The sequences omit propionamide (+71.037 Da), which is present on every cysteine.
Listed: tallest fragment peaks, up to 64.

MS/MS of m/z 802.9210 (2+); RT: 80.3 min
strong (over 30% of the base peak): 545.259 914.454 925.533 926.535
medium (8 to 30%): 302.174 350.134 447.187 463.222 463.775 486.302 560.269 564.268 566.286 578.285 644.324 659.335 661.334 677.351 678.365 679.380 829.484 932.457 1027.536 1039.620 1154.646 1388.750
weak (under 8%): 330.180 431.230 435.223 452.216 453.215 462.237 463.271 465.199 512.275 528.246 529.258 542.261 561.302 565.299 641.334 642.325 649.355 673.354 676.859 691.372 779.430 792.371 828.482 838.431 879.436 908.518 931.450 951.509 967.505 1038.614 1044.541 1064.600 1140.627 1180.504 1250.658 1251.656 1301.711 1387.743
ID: IVNSFLCLVPDDAK
Conf.: 80%
Other contenders: something else, 20%
Measured neutral mass: 1603.827 Da
Marked peaks: y5 = 545.259; y6 = 644.324; y8 = 931.450; y9 = 1044.541; b5 = 561.302; b10-NH3 = 1140.627
Probable co-eluting peptide: TISFDIPPQEILTK, 2+, precursor 801.44. Ions: b3 = 302.174; b5 = 564.268; b6 = 677.351; y7 = 828.482; y8 = 925.533; y9 = 1038.614; y12 = 1387.743

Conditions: The specimen is from Homo sapiens. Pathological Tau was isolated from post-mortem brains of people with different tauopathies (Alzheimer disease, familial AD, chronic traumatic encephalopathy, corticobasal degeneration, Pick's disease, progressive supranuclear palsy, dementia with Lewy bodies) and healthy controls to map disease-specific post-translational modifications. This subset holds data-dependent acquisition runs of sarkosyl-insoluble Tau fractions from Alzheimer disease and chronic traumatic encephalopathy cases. Sample details: material: cerebral cortex; clinical group: chronic traumatic encephalopathy; extract: sarkosyl-insoluble fraction. Digestion enzyme: trypsin. The peptides were measured on timsTOF Pro.